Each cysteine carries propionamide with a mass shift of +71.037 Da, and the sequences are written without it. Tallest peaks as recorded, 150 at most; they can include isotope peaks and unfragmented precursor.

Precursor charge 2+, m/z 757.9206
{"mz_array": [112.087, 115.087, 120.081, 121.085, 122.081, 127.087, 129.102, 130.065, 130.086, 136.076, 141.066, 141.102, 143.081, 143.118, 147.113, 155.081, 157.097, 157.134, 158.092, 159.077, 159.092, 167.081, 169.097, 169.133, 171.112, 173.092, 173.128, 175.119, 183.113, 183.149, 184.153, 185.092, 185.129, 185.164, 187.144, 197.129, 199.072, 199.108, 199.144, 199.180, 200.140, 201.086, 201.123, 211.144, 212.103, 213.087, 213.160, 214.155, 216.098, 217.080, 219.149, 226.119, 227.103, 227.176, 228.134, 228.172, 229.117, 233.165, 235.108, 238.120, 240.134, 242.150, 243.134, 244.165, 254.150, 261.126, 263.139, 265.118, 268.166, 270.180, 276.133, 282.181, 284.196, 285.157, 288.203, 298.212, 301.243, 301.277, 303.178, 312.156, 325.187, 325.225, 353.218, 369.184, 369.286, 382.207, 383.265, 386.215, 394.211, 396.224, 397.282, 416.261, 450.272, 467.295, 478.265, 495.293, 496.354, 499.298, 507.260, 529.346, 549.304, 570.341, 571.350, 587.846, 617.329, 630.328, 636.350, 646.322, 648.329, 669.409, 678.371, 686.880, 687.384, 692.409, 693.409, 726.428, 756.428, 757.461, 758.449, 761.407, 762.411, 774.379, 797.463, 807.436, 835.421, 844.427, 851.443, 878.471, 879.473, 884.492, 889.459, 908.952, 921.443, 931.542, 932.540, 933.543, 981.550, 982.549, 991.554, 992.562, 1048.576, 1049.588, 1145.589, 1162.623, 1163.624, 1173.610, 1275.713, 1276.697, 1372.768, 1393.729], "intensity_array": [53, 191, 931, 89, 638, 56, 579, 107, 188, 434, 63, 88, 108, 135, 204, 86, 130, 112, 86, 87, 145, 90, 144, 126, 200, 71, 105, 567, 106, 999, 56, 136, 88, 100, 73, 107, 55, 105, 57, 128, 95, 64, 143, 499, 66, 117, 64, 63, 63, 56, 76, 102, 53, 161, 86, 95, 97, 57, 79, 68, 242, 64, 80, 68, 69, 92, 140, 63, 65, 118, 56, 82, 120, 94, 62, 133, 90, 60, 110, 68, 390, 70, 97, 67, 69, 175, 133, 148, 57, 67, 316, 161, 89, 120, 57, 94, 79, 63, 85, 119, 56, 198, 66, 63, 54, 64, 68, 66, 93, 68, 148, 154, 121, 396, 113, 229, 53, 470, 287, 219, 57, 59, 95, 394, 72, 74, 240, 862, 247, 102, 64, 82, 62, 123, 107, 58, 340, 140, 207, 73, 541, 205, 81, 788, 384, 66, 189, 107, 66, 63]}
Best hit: AAPLNGLADYIIQR, 99%
Modified residues: none; Residues whose order the peaks leave open: none
Marked peaks:
mz,ion
112.087,imm R-NH3
115.087,a2
136.076,imm Y
143.081,b2
158.092,y1-NH3
175.119,y1
240.134,b3
242.150,internal GLA
282.181,internal APL
285.157,internal LNG
303.178,y2
325.187,internal PLN
325.225,a4
353.218,b4
382.207,internal PLNG
396.224,internal APLN
416.261,y3
495.293,internal PLNGL
507.260,b6-NH3
529.346,y4
678.371,y12-NH3^2
686.880,y12^2
687.384,y12^2 M+1
692.409,y5
693.409,y5 M+1
807.436,y6
878.471,y7
879.473,y7 M+1
991.554,y8
992.562,y8 M+1
1048.576,y9
1049.588,y9 M+1
1145.589,y10-NH3
1162.623,y10
1163.624,y10 M+1
1275.713,y11
1372.768,y12

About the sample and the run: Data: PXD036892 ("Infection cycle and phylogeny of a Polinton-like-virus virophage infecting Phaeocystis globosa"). Viral lysates: SDS lysis, SDS-PAGE and in-gel trypsin digestion, 60 min gradient. Cells: SDS lysis, bead beating and sonication, S-Trap in-solution trypsin digestion, 120 min gradient. Nano-LC-MS/MS on Q Exactive Plus or HF, positive mode, data-dependent HCD. Experimental condition: method: Q Exactive HF. The digest was prepared with trypsin. The experiment used HCD for fragmentation.